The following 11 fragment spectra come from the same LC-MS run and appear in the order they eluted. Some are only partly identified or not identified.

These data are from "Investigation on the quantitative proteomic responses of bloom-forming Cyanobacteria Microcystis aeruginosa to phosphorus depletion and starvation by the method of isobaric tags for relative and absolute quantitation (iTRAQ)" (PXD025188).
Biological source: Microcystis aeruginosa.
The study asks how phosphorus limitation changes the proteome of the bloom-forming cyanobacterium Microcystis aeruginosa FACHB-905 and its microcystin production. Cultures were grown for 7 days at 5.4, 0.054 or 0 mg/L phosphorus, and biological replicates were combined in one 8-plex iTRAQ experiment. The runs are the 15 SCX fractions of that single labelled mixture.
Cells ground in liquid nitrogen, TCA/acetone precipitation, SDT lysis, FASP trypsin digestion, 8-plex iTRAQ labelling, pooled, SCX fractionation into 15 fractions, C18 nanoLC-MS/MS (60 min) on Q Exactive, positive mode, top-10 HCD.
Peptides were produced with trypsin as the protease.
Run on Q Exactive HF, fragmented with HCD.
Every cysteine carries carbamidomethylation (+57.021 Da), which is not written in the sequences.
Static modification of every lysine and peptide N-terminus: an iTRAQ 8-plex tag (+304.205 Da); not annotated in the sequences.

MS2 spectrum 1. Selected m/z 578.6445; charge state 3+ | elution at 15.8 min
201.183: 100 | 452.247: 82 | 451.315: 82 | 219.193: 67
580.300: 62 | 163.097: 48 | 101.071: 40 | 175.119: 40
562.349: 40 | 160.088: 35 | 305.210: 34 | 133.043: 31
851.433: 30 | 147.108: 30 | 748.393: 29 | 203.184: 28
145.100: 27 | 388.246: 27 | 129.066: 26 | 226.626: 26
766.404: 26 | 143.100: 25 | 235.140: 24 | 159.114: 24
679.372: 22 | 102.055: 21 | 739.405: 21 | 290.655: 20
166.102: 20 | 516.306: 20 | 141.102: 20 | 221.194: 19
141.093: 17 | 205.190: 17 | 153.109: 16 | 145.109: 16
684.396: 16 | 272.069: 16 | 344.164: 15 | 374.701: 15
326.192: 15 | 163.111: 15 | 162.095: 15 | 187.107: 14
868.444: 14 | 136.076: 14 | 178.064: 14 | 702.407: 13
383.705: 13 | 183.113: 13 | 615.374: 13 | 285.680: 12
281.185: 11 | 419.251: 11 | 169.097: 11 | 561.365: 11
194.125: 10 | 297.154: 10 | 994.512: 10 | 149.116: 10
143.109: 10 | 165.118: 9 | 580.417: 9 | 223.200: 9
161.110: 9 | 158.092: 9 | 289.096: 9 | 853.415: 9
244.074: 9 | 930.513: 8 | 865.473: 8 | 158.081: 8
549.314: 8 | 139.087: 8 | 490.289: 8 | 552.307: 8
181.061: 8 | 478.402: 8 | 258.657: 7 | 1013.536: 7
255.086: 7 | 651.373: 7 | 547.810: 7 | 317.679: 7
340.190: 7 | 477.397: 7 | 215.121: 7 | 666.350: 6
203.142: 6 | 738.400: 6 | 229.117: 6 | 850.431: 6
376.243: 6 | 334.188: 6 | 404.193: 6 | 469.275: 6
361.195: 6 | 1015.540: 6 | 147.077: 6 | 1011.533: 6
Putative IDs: {"M(+15.99)QVSVECQK isolated at M+1": "very high, 99%"}
Source protein: Large ribosomal subunit protein bL25 (rplY, B0JXF5)
Taxon: Microcystis aeruginosa
Order not fixed by the main ion series: C7-Q8
Peak identities: Q immonium = 101.071; E immonium = 102.055; C(cam) immonium = 133.043; whole tag = 305.210; y1+ = 451.315; b1+ = 452.247; b2-CH4SO+ = 516.306; a2+ = 552.307; y2-H2O+ = 561.365; y2-NH3+ = 562.349; b2+ = 580.300; b3-CH4SO+ = 615.374; a3+ = 651.373; b3+ = 679.372; b4-CH4SO+ = 702.407; y3+ = 739.405; b4-H2O+ = 748.393; b4+ = 766.404; y4-H2O+ = 850.431; y4-H2O+ iso1 = 851.433; b5+ = 865.473; y4+ = 868.444; b6-CH4SO+ = 930.513; b6+ = 994.512

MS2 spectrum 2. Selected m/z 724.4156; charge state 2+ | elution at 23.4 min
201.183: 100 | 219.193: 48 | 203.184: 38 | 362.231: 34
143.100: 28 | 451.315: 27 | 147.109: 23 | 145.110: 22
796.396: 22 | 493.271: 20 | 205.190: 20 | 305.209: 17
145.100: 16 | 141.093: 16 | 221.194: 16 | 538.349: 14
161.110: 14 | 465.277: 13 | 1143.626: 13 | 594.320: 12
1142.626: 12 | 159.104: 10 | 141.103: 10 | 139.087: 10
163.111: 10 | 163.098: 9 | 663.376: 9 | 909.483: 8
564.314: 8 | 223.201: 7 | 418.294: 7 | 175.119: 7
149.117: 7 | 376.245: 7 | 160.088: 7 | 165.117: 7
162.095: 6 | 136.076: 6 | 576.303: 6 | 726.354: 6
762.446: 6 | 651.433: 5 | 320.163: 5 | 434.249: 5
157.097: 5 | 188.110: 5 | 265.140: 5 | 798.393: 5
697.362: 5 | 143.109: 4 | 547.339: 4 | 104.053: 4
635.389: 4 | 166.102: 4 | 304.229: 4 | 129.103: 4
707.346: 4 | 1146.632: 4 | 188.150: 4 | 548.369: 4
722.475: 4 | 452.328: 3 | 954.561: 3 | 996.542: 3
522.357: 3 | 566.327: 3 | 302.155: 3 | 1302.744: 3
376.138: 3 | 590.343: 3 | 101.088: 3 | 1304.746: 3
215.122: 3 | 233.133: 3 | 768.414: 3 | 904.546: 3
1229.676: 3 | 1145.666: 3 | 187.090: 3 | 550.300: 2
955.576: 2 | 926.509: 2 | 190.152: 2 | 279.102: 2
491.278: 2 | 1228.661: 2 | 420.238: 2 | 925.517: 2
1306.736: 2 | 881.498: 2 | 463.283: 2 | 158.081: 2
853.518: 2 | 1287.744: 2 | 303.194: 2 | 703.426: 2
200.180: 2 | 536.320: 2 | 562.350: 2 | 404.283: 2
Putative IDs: {"GMTMAISK isolated at M+1": "very high, 99%"}
Source protein: Threonine synthase (thrC, B0JJ51)
Taxon: Microcystis aeruginosa
Order not fixed by the main ion series: none
Peak identities: M immonium = 104.053; whole tag = 305.209; b1+ = 362.231; y1+ = 451.315; a2+ = 465.277; b2+ = 493.271; y2+ = 538.349; a3+ = 566.327; b3-H2O+ = 576.303; b3+ = 594.320; y3+ = 651.433; b4-H2O+ = 707.346; y4+ = 722.475; b5+ = 796.396; y5+ = 853.518; b6+ = 909.483; y6+ = 954.561

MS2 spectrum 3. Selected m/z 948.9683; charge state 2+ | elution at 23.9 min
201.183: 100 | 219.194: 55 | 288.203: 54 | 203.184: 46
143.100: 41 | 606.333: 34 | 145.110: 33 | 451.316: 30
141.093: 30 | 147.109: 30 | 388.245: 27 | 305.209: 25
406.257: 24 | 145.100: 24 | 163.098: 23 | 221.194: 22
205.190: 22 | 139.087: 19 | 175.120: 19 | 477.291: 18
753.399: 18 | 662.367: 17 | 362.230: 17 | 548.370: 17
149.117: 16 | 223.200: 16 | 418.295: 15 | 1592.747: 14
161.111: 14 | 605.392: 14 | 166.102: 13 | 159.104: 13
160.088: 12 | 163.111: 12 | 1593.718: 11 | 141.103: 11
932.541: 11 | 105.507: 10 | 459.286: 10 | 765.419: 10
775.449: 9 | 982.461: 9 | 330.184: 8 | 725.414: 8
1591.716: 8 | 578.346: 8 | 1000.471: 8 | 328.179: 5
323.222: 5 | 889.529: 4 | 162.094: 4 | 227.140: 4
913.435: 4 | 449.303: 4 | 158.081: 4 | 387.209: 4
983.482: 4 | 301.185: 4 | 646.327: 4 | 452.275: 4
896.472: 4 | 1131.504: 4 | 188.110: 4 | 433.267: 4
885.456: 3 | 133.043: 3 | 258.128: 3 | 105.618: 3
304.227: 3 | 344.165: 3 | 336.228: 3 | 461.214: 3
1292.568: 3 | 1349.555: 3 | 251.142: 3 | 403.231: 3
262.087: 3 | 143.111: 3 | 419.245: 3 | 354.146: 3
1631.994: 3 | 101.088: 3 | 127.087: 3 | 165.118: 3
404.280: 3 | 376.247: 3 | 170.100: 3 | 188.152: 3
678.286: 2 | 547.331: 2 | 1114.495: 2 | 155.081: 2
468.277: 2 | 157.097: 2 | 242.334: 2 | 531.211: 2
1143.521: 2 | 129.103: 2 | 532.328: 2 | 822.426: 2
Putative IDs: {"TAEFCSMCGPK isolated at M+1": "very high, 99%"}
Source protein: Phosphomethylpyrimidine synthase (thiC, B0JSK4)
Taxon: Microcystis aeruginosa
Order not fixed by the main ion series: none
Peak identities: C(cam) immonium = 133.043; whole tag = 305.209; b1+ = 406.257; a2+ = 449.303; y1+ = 451.316; b2-H2O+ = 459.286; b2+ = 477.291; y2+ = 548.370; a3+ = 578.346; y3+ = 605.392; b3+ = 606.333; a4+ = 725.414; b4+ = 753.399; y4+ = 765.419; y5+ = 896.472; b5+ = 913.435; b6-H2O+ = 982.461; y6+ = 983.482; b6+ = 1000.471; b7+ = 1131.504; y7+ = 1143.521

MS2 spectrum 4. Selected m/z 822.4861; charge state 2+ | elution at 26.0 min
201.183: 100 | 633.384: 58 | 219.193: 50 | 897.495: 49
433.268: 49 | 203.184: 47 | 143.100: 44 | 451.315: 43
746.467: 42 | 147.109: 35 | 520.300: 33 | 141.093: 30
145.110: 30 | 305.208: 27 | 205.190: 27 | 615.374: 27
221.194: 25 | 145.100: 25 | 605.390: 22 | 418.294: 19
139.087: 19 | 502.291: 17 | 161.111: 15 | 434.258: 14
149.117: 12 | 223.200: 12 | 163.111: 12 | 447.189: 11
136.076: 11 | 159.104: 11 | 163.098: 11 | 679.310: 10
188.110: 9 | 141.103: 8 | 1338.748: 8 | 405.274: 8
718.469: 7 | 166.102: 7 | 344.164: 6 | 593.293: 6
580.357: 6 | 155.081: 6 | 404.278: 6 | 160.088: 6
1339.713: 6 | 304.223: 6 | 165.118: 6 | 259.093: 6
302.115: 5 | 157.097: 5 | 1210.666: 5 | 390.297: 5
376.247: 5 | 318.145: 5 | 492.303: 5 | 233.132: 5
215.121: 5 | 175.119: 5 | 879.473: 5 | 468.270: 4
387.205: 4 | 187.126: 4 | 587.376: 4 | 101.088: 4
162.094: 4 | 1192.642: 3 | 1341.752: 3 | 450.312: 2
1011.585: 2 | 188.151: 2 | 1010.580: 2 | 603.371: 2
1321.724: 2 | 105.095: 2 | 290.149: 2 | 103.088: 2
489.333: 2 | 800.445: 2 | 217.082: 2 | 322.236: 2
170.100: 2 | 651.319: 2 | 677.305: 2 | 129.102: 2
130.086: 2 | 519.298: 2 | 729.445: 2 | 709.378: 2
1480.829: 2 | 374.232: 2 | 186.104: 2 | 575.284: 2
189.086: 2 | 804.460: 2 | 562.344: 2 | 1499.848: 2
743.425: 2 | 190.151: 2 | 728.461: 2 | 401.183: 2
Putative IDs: {"QSLIPGYEK isolated at M+1": "very high, 99%"}
Source protein: Homoserine kinase (thrB, B0JVI2)
Taxon: Microcystis aeruginosa
Order not fixed by the main ion series: none
Peak identities: Y immonium = 136.076; whole tag = 305.208; internal PGY = 318.145; a1+ = 405.274; b1+ = 433.268; internal PGYE = 447.189; y1+ = 451.315; a2+ = 492.303; b2-H2O+ = 502.291; b2+ = 520.300; y2-H2O+ = 562.344; y2+ = 580.357; a3+ = 605.390; b3-H2O+ = 615.374; b3+ = 633.384; a4+ = 718.469; b4-H2O+ = 728.461; b4-NH3+ = 729.445; y3+ = 743.425; b4+ = 746.467; y4+ = 800.445; y5-H2O+ = 879.473; y5+ = 897.495; y6+ = 1010.580; y6+ iso1 = 1011.585; b8+ = 1192.642

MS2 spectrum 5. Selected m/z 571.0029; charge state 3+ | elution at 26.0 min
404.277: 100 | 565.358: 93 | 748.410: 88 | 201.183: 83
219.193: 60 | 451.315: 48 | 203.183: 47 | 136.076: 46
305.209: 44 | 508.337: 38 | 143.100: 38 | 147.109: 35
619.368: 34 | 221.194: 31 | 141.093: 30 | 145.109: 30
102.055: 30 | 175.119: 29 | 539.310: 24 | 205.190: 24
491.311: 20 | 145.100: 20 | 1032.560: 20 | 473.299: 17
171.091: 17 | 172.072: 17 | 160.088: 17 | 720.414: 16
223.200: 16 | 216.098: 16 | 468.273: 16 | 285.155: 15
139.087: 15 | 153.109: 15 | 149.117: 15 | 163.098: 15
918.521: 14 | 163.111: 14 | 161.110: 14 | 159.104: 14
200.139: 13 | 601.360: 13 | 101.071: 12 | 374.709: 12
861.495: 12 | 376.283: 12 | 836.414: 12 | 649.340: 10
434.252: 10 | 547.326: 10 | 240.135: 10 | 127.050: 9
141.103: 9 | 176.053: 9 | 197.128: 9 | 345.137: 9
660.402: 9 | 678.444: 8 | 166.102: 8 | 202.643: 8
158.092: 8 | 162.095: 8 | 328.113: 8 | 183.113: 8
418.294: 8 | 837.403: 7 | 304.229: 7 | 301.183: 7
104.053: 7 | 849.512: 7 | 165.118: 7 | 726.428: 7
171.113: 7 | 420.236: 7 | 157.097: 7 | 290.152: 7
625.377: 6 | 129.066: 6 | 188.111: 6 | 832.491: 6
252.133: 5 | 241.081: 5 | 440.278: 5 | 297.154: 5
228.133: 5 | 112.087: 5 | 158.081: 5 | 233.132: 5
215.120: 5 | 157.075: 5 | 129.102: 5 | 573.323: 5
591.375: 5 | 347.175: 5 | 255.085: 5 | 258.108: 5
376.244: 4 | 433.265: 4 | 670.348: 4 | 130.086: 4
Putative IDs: {"VSQEIGNLGGK isolated at M+1": "very high, 99%"}
Order not fixed by the main ion series: none
Peak identities: Q immonium = 101.071; E immonium = 102.055; internal LGG = 228.133; internal IGN = 285.155; whole tag = 305.209; internal SQE = 345.137; a1+ = 376.283; b1+ = 404.277; y1+ = 451.315; b2-H2O+ = 473.299; b2+ = 491.311; y2+ = 508.337; y3+ = 565.358; a3+ = 591.375; b3-H2O+ = 601.360; b3+ = 619.368; y4+ = 678.444; a4+ = 720.414; b4+ = 748.410; y6+ = 849.512; b5+ = 861.495; b6+ = 918.521; b7+ = 1032.560

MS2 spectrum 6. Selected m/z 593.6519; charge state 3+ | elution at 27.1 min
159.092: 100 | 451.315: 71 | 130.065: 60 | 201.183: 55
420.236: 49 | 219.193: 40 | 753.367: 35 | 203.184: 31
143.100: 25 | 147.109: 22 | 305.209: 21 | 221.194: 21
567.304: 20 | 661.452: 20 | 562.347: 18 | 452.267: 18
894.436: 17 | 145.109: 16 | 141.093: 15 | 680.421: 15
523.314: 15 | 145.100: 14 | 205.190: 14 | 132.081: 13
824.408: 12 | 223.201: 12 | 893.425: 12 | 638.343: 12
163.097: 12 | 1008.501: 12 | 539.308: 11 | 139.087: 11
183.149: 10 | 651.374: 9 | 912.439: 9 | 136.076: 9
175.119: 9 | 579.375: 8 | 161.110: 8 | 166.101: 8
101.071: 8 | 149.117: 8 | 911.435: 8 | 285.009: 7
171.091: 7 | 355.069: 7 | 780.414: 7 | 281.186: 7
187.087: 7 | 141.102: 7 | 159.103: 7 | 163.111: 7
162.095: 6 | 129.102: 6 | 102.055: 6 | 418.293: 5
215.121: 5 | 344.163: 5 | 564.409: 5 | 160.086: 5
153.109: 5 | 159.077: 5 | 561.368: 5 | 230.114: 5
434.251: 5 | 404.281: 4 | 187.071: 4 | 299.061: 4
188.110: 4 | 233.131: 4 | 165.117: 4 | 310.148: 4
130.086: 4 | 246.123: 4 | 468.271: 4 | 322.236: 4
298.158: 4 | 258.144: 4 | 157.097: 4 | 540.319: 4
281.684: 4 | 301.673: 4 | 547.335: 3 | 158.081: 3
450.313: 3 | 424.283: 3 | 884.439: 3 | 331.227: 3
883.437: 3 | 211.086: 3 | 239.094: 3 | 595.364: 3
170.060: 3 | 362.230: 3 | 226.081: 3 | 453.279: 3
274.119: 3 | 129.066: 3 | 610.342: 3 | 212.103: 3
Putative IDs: {"DFADASWTQK isolated at M+2": "very high, 99%"}
Source protein: Blue-copper-protein-like protein (MAE_17220, B0JW64)
Taxon: Microcystis aeruginosa
Order not fixed by the main ion series: none
Peak identities: Q immonium = 101.071; W immonium = 159.092; whole tag = 305.209; b1+ = 420.236; y1+ = 451.315; a2+ = 539.308; y2-NH3+ = 562.347; b2+ = 567.304; y2+ = 579.375; a3+ = 610.342; b3+ = 638.343; y3+ = 680.421; b4+ = 753.367; b5+ = 824.408; a6+ = 883.437; a6+ iso1 = 884.439; b6-H2O+ = 893.425; b6-H2O+ iso1 = 894.436; b6+ = 911.435; b6+ iso1 = 912.439

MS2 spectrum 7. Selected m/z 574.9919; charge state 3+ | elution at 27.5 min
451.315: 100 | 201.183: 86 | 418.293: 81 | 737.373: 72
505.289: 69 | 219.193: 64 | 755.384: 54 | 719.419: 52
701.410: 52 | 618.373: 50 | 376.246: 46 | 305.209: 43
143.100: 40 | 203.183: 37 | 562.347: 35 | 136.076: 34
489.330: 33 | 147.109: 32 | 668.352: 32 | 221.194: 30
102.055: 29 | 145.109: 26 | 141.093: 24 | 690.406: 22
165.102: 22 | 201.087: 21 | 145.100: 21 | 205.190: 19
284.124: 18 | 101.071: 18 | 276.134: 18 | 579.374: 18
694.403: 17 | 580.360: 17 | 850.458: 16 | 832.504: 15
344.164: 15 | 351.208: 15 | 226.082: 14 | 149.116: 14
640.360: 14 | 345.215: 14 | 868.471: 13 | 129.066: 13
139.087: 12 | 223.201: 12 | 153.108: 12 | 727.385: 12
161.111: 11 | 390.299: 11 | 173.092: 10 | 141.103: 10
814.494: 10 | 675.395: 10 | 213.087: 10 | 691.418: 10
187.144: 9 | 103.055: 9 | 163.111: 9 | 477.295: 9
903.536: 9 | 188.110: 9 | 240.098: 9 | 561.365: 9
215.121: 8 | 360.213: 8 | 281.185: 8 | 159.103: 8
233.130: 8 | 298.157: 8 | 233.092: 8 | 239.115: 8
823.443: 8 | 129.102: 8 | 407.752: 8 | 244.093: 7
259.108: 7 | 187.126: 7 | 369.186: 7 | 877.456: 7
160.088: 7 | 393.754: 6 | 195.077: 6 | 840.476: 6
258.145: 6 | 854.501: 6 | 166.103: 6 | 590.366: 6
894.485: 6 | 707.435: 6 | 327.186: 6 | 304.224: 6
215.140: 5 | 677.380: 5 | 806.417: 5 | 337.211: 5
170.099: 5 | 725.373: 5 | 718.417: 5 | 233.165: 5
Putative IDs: {"AEYSIFQQK isolated at M+1": "very high, 99%"}
Source protein: Protein translocase subunit SecD (secD, B0JP74)
Taxon: Microcystis aeruginosa
Order not fixed by the main ion series: none
Peak identities: Q immonium = 101.071; E immonium = 102.055; Y immonium = 136.076; whole tag = 305.209; b1+ = 376.246; y1+ = 451.315; a2+ = 477.295; b2+ = 505.289; y2-H2O+ = 561.365; y2-NH3+ = 562.347; y2+ = 579.374; a3+ = 640.360; b3+ = 668.352; y3-NH3+ = 690.406; y3+ = 707.435; a4+ = 727.385; b4-H2O+ = 737.373; b4+ = 755.384; a5+ = 840.476; b5-H2O+ = 850.458; y4+ = 854.501; b5+ = 868.471

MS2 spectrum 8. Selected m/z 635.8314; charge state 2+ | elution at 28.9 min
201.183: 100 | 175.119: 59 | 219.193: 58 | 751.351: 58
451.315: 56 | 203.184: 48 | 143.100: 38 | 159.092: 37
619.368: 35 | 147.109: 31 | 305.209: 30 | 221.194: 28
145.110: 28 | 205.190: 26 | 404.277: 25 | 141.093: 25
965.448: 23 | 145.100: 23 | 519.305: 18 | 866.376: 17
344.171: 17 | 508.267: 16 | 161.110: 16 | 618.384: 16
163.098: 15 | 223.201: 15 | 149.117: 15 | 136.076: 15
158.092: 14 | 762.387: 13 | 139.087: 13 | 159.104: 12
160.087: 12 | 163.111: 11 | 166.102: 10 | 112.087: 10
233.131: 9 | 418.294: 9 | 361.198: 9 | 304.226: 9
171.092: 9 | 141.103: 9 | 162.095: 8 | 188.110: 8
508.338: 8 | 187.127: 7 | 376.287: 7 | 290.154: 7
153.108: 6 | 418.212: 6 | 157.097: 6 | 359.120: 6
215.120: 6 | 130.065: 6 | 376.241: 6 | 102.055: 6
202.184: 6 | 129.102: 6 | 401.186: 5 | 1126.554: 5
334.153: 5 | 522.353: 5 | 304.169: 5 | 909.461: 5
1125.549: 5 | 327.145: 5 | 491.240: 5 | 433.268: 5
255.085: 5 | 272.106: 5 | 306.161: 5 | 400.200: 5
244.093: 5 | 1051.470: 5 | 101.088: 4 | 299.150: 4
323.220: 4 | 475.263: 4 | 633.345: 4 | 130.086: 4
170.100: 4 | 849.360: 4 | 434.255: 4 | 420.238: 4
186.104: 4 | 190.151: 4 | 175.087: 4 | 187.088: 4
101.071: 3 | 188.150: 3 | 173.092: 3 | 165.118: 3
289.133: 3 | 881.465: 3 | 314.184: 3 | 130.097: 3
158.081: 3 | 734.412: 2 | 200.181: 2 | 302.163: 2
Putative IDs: {"VDGGEFWR isolated at M+1": "very high, 99%"}
Source protein: UDP-N-acetylmuramoyl-L-alanyl-D-glutamate--2,6-diaminopimelate ligase (murE, B0JYD6)
Taxon: Microcystis aeruginosa
Order not fixed by the main ion series: none
Peak identities: E immonium = 102.055; R-NH3 immonium = 112.087; y1-NH3+ = 158.092; W immonium = 159.092; y1+ = 175.119; internal GGE = 244.093; y2-NH3+ = 344.171; internal DGGE = 359.120; y2+ = 361.198; a1+ = 376.287; b1+ = 404.277; y3-NH3+ = 491.240; y3+ = 508.267; b2+ = 519.305; b4+ = 633.345; y6+ = 751.351; b5+ = 762.387; y7-NH3+ = 849.360; y7+ = 866.376; a6+ = 881.465; b6+ = 909.461

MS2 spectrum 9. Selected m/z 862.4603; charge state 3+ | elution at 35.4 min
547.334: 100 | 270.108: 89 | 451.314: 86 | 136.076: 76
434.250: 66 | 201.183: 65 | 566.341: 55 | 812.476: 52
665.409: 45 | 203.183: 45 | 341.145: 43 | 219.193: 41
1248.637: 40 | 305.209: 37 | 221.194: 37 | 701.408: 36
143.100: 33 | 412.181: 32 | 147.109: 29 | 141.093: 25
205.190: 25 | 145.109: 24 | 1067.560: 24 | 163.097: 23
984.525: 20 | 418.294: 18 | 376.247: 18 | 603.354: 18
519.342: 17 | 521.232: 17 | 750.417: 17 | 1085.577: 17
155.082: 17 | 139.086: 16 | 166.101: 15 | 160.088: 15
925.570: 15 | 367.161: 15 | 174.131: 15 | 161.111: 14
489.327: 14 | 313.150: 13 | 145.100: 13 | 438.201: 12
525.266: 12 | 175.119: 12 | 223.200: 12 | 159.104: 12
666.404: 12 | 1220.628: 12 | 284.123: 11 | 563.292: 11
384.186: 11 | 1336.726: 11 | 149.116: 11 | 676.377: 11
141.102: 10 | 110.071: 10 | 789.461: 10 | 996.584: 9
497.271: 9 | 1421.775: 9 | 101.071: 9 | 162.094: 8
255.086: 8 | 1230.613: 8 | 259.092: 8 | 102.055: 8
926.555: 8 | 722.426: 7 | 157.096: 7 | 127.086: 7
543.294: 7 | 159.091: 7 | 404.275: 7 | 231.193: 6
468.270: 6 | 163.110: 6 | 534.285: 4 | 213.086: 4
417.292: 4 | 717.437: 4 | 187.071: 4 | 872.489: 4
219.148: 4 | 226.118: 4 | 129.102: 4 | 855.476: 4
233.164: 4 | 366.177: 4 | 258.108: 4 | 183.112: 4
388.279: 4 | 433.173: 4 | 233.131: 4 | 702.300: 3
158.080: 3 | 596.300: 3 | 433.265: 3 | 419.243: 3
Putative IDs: {"ELPGPGETYPGDAALFVN(+0.98)K isolated at M+1": "moderate, 70%", "other": "very low, 30%"}
Peak identities: E immonium = 102.055; Y immonium = 136.076; internal DAA = 258.108; internal PGD = 270.108; internal PGE = 284.123; whole tag = 305.209; internal GPGE = 341.145; internal PGDAA = 412.181; b1+ = 434.250; y1+ = 451.314; a2+ = 519.342; internal PGDAAL = 525.266; b2+ = 547.334; y2+ = 566.341; y3+ = 665.409; b4+ = 701.408; y11++ = 750.417; y4+ = 812.476; b6+ = 855.476; y5+ = 925.570; b7+ = 984.525; y6+ = 996.584; b8-H2O+ = 1067.560; b8+ = 1085.577; b9-H2O+ = 1230.613; b9+ = 1248.637; y10+ = 1336.726

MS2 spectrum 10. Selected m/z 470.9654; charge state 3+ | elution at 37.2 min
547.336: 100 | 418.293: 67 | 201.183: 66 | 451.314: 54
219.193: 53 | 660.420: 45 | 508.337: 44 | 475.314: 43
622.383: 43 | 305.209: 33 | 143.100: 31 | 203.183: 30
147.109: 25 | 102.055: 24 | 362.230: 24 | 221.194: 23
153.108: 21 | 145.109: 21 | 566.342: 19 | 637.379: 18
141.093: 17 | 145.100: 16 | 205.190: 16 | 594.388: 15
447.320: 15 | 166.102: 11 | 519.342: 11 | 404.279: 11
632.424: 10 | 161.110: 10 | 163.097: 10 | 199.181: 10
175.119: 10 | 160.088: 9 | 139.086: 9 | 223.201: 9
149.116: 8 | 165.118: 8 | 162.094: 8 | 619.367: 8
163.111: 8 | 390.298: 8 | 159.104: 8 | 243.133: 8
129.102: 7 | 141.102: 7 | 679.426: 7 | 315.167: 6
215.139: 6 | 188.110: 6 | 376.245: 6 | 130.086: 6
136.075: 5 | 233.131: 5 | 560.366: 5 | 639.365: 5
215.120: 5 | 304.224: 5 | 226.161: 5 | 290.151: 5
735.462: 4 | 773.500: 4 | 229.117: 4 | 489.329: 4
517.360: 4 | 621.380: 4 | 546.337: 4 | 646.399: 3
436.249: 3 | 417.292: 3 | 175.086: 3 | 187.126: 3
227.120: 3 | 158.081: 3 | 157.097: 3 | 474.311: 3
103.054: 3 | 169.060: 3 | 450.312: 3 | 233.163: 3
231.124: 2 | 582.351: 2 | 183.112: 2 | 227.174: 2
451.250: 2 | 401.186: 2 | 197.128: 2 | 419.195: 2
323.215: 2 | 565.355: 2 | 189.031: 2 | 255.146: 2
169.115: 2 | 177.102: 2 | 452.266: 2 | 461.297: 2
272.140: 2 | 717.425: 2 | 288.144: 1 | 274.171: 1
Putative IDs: {"LELLEGK isolated at M+1": "very high, 98%"}
Order not fixed by the main ion series: none
Peak identities: E immonium = 102.055; y1++ = 226.161; whole tag = 305.209; a1+ = 390.298; b1+ = 418.293; y1+ = 451.314; y2+ = 508.337; a2+ = 519.342; b2+ = 547.336; y3-H2O+ = 619.367; a3+ = 632.424; y3+ = 637.379; b3+ = 660.420; b4+ = 773.500

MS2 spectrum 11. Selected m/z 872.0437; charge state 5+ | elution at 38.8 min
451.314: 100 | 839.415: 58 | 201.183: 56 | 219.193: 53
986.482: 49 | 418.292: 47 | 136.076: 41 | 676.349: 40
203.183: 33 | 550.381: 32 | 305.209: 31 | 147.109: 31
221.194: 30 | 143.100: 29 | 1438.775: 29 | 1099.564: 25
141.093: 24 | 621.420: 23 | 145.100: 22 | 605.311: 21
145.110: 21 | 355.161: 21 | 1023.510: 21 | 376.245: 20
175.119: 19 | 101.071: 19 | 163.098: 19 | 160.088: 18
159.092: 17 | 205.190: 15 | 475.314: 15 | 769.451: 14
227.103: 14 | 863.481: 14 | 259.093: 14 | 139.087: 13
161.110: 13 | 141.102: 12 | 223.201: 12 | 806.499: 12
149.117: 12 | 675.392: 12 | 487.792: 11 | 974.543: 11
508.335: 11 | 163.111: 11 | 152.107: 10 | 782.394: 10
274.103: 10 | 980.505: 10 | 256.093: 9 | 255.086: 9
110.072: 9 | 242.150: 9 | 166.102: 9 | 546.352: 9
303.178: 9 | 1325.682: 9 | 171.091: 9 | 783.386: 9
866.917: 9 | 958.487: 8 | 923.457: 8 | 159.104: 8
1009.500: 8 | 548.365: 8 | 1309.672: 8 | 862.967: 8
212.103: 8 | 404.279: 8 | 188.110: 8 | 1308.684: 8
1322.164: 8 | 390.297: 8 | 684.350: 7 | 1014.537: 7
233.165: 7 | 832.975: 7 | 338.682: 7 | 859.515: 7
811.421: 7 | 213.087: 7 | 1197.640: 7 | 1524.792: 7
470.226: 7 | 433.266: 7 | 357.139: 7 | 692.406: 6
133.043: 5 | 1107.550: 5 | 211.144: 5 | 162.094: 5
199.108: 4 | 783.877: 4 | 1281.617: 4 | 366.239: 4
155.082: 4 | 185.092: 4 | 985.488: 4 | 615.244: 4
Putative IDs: {"GQDAYFLQTN(+0.98)GTLPEQMEPDRPLIWNNNGQAVK isolated at M+2": "very low, 35%", "GQDAYFLQTNGTLPEQMEPDRPLIWNNN(+0.98)GQAVK isolated at M+2": "very low, 35%", "GQDAYFLQTNGTLPEQMEPDRPLIWN(+0.98)NNGQAVK isolated at M+2": "very low, 5%", "other": "very low, 25%"}
Peak identities (best match): Q immonium = 101.071; Y immonium = 136.076; W immonium = 159.092; internal TN(+0.98)G-H2O = 256.093; internal TN(+0.98)G = 274.103; whole tag = 305.209; internal PEQ = 355.161; y1+ = 451.314; y2+ = 550.381; b3+ = 605.311; internal PEQME = 615.244; y3+ = 621.420; b4+ = 676.349; internal PDRPLI = 692.406; y5+ = 806.499; a5+ = 811.421; b5+ = 839.415; a6+ = 958.487; b6+ = 986.482; y24+++ = 1009.500; b7+ = 1099.564